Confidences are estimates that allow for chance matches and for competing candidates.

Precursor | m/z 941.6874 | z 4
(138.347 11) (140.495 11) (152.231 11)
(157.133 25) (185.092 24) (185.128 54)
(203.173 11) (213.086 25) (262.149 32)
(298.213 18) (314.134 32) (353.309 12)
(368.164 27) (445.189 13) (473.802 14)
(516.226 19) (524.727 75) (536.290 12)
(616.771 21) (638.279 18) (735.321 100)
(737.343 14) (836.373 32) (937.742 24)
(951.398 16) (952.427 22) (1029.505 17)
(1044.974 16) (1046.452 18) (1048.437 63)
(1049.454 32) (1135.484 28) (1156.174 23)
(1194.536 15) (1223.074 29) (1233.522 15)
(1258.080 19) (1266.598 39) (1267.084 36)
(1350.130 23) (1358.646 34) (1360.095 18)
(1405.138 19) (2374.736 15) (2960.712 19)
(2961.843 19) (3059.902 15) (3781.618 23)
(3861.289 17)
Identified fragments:
m/z 262.149: y2 +SR
m/z 638.279: y6
m/z 735.321: y7 +P
m/z 368.164: y7(2+)
m/z 836.373: y8 +T
m/z 951.398: y9 +D
m/z 1048.437: y10 +P
m/z 524.727: y10(2+)
m/z 1135.484: y11 +S
m/z 616.771: y12(2+) +P
m/z 1156.174: y32(3+)
m/z 185.128: b2 +AL
m/z 298.213: b3 +L
m/z 1223.074: b22(2+)
m/z 1266.598: b23(2+) +S
m/z 1358.646: b25(2+) +PS
m/z 516.226: y10-NH3(2+)
m/z 1258.080: b23-NH3(2+)
m/z 1350.130: b25-NH3(2+)
m/z 157.133: a2
m/z 185.092: int. SP
m/z 213.086: int. DP
m/z 314.134: int. DPT
m/z 445.189: int. LTDD
Plausible peptides:
#1 ALLTDDPTKPPESPEPRPDSWDSPSPDTPSSSDSR (0.90)
Calculated mass: 3762.7133 Da | Precursor error: +1.9 ppm | Explained intensity: 64% | Bond coverage: 11 of 34 | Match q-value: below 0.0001 | Source protein: Phosphoinositide 3-kinase adapter subunit (aap-1, G5EDP9) | Organism: Caenorhabditis elegans | Neutral mass: 3762.720 Da | Order not fixed by the main ion series: A1-L2, T4-D22, S30-D33, S34-R35

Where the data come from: The sample was taken from Caenorhabditis elegans. Sample details: material: embryos; treatment: heat stress (26 °C); extract: GFP-Trap immunoprecipitation. For digestion, trypsin was used. Fragment spectra were generated by HCD and measured on Orbitrap Exploris 480.